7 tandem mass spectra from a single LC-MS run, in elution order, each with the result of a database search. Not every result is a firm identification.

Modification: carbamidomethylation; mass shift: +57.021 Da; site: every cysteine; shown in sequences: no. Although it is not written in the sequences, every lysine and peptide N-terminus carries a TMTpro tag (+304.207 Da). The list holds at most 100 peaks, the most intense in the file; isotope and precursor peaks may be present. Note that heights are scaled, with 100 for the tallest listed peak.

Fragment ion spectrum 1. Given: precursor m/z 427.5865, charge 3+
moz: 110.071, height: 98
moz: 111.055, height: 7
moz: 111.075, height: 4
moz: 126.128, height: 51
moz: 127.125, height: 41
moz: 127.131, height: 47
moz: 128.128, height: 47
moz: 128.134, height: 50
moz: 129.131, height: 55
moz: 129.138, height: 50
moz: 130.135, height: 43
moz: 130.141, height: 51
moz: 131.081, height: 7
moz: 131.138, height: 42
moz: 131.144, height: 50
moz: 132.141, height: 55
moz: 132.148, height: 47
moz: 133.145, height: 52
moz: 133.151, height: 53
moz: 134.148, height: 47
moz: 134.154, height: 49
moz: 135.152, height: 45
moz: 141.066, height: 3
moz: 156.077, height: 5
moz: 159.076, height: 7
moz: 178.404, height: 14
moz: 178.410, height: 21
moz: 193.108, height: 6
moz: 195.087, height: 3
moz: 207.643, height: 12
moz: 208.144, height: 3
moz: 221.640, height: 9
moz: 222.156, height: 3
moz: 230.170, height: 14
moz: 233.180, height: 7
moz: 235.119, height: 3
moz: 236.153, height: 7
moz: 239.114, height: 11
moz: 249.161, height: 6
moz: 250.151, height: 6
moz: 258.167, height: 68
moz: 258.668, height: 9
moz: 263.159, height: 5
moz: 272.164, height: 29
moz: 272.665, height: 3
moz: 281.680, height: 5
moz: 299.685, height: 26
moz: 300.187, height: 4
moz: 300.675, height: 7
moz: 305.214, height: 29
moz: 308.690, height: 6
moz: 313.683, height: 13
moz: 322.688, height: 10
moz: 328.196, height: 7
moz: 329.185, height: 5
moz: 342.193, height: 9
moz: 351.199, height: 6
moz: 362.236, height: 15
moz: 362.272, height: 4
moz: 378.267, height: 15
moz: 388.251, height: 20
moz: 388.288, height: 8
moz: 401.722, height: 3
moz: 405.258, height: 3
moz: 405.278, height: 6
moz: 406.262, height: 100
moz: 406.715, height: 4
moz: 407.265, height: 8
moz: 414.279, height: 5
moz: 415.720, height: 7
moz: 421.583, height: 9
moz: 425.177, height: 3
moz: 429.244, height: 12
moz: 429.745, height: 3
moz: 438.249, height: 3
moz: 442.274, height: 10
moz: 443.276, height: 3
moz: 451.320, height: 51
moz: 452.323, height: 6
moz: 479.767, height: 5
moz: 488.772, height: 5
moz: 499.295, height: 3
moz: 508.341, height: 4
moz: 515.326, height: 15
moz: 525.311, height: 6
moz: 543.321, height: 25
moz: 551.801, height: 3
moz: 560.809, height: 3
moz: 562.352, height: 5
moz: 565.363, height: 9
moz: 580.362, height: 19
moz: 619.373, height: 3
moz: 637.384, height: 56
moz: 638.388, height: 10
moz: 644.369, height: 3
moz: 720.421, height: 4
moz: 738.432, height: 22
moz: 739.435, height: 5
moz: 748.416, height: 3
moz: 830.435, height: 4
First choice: GPAGGGEK
Conf.: uncertain
Ion assignments: 126.128 reporter, 127.125 reporter, 127.131 reporter, 128.128 reporter, 128.134 reporter, 129.131 reporter, 129.138 reporter, 130.135 reporter, 130.141 reporter, 131.138 reporter, 131.144 reporter, 132.141 reporter, 132.148 reporter, 133.145 reporter, 133.151 reporter, 134.148 reporter, 134.154 reporter, 135.152 reporter, 281.680 y2-H2O^2, 305.214 intact tag, 362.236 b1, 421.583 precursor-H2O^3, 451.320 y1, 452.323 y1+i, 562.352 y2-H2O, 580.362 y2, 619.373 y3-H2O, 637.384 y3, 638.388 y3+i, 644.369 b5, 830.435 b7

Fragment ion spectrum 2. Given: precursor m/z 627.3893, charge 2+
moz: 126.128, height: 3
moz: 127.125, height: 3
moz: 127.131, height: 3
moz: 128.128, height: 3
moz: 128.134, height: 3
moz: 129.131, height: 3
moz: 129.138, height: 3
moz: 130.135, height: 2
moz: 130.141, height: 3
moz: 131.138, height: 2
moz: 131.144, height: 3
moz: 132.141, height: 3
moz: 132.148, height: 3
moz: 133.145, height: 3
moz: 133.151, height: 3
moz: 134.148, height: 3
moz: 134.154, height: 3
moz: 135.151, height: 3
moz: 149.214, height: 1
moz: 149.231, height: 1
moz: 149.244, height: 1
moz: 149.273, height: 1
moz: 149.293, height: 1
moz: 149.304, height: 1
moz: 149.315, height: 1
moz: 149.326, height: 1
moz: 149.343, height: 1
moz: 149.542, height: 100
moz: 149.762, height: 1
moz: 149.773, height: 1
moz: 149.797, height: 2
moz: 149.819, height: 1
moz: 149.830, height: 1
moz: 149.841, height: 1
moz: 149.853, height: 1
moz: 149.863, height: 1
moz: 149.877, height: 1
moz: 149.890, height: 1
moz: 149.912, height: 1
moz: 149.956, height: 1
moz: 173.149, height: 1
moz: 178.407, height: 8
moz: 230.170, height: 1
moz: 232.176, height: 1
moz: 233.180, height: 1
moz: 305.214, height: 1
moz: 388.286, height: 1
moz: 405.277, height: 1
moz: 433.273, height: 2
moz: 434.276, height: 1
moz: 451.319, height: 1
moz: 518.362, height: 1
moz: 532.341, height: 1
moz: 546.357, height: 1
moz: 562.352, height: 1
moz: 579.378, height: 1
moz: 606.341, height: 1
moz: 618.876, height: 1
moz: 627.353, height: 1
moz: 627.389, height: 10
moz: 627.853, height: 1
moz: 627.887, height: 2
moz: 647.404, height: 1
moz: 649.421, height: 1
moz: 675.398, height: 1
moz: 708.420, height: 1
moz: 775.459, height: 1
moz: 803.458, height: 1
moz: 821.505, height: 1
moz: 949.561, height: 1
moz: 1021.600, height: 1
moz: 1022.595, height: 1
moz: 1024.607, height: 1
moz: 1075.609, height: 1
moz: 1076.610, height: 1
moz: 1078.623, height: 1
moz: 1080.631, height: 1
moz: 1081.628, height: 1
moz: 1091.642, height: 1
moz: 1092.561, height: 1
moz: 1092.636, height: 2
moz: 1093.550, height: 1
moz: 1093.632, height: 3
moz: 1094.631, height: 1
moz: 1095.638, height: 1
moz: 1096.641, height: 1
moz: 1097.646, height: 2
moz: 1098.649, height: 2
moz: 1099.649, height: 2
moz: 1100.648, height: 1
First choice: GAIEGAK
Conf.: uncertain
Ion assignments: 126.128 reporter, 127.125 reporter, 127.131 reporter, 128.128 reporter, 128.134 reporter, 129.131 reporter, 129.138 reporter, 130.135 reporter, 130.141 reporter, 131.138 reporter, 131.144 reporter, 132.141 reporter, 132.148 reporter, 133.145 reporter, 133.151 reporter, 134.148 reporter, 134.154 reporter, 135.151 reporter, 305.214 intact tag, 405.277 a2, 433.273 b2, 434.276 b2+i, 451.319 y1, 518.362 a3, 546.357 b3, 562.352 y3-NH3, 579.378 y3, 618.876 precursor-NH3^2, 627.389 precursor^2, 627.887 precursor^2+i, 647.404 a4, 675.398 b4, 708.420 y4, 775.459 a6, 803.458 b6, 821.505 y5

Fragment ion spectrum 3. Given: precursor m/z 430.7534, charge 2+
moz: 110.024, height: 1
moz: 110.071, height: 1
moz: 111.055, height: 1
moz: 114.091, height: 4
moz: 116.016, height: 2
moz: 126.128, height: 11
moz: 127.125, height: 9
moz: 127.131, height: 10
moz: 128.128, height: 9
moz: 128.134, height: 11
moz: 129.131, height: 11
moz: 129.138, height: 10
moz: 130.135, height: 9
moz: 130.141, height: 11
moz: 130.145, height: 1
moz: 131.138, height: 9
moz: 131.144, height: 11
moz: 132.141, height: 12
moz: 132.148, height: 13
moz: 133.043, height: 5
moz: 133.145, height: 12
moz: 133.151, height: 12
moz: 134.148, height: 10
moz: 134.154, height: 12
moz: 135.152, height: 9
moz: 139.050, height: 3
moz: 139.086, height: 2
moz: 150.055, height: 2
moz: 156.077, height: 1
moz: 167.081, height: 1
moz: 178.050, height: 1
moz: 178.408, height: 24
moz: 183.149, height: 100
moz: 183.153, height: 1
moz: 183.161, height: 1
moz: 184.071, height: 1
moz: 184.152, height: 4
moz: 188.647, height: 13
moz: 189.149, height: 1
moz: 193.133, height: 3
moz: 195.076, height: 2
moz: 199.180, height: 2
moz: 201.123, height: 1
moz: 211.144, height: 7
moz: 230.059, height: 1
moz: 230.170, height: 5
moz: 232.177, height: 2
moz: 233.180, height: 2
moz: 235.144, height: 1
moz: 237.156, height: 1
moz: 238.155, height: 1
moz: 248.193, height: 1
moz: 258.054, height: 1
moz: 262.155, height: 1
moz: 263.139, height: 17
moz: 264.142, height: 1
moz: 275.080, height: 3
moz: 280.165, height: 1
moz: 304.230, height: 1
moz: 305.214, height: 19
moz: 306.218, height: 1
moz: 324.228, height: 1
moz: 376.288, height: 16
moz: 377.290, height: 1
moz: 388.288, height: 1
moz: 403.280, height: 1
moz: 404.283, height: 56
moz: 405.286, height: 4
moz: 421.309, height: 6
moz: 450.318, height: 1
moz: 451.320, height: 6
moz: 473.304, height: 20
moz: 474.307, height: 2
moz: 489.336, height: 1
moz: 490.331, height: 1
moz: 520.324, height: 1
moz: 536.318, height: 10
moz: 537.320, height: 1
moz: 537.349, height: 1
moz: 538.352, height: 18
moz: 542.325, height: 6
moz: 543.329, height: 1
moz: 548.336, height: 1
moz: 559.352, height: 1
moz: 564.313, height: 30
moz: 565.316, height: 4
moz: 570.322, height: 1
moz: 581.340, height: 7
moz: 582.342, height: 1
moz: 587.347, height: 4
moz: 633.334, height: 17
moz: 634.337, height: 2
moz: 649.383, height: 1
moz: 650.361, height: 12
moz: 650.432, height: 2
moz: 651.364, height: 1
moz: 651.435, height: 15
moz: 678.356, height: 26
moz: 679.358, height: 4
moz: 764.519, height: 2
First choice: unassigned

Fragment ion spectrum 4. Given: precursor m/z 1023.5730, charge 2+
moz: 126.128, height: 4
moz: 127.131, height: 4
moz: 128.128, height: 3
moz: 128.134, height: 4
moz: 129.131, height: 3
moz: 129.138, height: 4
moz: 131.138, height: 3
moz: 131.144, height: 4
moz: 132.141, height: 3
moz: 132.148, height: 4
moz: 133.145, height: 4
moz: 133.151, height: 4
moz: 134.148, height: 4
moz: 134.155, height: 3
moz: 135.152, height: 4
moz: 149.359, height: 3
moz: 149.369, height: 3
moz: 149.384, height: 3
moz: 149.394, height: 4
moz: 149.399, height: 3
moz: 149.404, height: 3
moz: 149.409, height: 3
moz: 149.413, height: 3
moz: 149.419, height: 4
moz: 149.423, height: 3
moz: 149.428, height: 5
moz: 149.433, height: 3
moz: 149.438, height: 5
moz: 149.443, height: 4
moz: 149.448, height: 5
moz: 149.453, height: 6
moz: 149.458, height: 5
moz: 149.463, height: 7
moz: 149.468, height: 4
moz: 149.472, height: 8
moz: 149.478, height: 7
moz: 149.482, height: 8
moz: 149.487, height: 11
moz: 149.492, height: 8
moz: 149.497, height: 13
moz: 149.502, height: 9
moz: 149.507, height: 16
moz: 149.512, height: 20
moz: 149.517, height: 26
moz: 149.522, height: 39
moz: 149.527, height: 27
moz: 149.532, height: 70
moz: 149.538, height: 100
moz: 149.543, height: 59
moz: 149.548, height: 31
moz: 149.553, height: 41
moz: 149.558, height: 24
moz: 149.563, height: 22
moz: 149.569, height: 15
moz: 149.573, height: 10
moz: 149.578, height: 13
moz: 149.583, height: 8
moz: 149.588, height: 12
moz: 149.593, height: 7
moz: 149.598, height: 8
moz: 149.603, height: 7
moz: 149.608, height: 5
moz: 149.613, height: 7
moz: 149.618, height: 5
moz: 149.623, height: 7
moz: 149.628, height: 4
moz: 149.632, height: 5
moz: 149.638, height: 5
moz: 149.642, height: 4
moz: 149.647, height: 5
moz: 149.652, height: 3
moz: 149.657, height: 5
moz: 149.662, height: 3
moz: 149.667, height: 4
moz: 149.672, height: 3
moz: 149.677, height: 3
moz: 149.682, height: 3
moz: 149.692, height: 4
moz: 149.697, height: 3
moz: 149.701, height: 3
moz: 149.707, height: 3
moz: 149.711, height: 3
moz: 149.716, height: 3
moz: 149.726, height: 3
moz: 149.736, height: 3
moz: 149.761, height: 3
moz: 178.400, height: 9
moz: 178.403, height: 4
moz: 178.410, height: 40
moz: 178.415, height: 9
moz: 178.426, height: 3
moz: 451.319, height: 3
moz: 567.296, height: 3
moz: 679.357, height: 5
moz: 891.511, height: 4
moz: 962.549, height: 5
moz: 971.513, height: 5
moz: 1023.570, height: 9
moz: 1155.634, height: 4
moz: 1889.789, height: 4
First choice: not identified

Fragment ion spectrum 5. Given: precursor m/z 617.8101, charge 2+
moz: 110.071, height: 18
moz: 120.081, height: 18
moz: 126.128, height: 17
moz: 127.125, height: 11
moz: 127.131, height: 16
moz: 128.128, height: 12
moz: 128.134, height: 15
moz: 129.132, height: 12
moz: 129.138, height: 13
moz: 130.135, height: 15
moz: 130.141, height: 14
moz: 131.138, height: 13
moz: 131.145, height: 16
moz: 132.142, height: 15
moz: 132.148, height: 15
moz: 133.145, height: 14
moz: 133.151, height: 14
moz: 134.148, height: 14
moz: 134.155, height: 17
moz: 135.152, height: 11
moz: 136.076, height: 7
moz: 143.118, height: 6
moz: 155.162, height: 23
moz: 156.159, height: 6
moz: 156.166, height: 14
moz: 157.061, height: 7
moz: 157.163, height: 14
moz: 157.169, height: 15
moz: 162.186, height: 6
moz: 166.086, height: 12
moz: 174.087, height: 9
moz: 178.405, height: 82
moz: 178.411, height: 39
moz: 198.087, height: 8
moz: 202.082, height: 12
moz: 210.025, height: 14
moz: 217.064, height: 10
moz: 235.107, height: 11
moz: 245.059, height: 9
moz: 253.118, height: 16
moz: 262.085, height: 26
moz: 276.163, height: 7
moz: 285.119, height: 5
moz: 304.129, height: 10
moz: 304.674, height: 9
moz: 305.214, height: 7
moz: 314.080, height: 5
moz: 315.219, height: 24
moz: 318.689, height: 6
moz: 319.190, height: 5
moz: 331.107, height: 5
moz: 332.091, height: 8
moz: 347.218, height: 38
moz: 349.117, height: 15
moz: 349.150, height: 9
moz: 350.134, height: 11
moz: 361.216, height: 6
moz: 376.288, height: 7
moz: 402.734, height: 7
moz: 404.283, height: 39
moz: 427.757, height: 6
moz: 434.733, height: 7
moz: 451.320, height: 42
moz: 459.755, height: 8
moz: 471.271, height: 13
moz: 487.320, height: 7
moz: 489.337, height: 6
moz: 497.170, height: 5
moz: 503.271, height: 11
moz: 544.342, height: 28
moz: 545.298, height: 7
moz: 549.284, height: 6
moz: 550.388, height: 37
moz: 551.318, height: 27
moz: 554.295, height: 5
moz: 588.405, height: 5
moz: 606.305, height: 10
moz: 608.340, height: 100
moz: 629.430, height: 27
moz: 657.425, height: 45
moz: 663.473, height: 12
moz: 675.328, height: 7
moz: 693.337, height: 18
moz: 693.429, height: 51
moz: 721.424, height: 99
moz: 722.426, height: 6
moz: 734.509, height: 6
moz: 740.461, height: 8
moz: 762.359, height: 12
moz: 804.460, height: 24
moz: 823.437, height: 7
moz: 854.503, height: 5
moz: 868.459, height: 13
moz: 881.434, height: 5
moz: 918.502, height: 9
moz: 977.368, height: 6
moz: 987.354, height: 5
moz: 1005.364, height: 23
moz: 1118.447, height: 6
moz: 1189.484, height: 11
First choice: unassigned

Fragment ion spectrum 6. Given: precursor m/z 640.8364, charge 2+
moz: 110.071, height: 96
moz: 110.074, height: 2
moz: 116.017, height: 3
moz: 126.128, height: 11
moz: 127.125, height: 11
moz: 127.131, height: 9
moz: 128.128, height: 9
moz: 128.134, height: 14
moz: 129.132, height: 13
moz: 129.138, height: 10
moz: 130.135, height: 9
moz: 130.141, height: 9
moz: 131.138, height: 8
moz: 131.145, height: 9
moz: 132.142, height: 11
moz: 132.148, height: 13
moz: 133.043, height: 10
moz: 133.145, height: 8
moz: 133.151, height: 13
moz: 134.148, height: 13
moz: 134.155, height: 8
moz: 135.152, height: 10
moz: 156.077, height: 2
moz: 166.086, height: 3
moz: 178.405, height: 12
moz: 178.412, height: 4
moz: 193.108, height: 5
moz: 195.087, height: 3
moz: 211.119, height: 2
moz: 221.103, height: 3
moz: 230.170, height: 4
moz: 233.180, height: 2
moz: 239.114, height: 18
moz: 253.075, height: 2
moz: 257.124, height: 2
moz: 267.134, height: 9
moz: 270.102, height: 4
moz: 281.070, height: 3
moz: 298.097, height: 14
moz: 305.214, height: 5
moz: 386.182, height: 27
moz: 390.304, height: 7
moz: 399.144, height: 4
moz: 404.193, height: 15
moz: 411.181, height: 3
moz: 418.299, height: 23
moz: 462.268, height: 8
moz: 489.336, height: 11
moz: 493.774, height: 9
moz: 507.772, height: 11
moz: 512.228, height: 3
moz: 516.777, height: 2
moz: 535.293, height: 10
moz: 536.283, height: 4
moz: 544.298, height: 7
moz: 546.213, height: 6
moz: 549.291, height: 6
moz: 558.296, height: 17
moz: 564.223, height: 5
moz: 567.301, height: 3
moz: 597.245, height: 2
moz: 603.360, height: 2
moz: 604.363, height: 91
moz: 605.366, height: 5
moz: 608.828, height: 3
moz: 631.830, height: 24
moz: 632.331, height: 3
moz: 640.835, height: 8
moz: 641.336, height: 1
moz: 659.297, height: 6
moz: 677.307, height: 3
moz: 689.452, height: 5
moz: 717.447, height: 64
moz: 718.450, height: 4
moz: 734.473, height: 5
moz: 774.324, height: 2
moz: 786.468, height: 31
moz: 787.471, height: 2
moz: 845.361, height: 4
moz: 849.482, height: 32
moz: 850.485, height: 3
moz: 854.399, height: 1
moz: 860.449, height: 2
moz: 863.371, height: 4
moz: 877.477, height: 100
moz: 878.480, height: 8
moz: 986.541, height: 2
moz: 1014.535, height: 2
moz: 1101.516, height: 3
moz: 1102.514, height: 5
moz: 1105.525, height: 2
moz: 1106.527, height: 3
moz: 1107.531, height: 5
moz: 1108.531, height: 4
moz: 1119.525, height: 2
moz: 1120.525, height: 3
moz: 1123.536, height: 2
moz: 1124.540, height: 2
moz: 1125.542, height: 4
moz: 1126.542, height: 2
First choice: none found

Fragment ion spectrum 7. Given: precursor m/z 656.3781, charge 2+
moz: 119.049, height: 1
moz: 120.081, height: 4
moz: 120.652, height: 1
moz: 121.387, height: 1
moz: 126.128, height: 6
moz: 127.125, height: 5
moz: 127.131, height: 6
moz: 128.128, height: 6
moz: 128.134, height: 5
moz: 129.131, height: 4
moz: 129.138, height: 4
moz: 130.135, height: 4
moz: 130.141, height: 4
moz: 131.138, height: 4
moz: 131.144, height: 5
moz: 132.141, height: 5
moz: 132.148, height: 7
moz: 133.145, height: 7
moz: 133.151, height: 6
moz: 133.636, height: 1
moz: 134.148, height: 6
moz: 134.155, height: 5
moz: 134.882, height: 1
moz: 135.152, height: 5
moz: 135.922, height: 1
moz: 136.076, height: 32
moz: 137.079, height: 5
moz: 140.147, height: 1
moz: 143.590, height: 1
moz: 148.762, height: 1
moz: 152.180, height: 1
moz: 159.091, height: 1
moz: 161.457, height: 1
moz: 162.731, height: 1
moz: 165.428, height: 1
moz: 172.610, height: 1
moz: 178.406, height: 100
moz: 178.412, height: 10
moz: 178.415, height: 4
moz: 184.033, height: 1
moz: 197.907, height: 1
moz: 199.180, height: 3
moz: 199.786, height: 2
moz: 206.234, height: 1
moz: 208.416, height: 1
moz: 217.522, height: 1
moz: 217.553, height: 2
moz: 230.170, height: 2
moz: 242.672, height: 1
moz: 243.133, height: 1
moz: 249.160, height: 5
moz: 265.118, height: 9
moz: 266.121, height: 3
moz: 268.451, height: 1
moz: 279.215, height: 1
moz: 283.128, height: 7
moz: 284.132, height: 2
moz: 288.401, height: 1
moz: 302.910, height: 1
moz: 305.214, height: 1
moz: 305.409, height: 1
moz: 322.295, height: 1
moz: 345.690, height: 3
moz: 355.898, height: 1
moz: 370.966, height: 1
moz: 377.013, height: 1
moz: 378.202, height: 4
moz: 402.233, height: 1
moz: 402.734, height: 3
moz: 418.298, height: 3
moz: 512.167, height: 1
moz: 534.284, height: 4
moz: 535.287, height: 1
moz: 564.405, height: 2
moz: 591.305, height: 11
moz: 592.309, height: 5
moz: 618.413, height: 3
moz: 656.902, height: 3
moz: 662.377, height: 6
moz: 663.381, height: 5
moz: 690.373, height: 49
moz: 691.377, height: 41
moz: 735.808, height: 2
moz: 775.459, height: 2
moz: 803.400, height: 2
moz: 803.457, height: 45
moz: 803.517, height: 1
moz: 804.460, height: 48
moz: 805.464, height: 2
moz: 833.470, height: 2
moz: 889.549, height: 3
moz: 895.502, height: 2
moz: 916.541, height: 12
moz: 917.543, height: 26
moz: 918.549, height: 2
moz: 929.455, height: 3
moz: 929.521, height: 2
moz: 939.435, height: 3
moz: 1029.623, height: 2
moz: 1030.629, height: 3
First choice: NDGVLLLYT
Conf.: probable
Ion assignments: 126.128 reporter, 127.125 reporter, 127.131 reporter, 128.128 reporter, 128.134 reporter, 129.131 reporter, 129.138 reporter, 130.135 reporter, 130.141 reporter, 131.138 reporter, 131.144 reporter, 132.141 reporter, 132.148 reporter, 133.145 reporter, 133.151 reporter, 134.148 reporter, 134.155 reporter, 135.152 reporter, 136.076 Y immonium, 137.079 Y immonium+i, 265.118 y2-H2O, 266.121 y2-H2O+i, 283.128 y2, 284.132 y2+i, 305.214 intact tag, 378.202 y3-H2O, 534.284 b2, 535.287 b2+i, 591.305 b3, 592.309 b3+i, 662.377 a4, 690.373 b4, 691.377 b4+i, 775.459 a5, 803.457 b5, 916.541 b6, 1029.623 b7

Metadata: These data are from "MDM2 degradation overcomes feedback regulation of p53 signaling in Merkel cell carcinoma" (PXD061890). The sample was sourced from Homo sapiens. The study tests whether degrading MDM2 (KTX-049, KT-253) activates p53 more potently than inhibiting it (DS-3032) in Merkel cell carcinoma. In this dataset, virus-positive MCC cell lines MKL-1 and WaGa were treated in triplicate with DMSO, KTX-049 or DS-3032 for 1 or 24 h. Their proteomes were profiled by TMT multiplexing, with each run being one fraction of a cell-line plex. Proteolysis: trypsin. Spectra were recorded on Orbitrap Fusion Lumos using HCD fragmentation.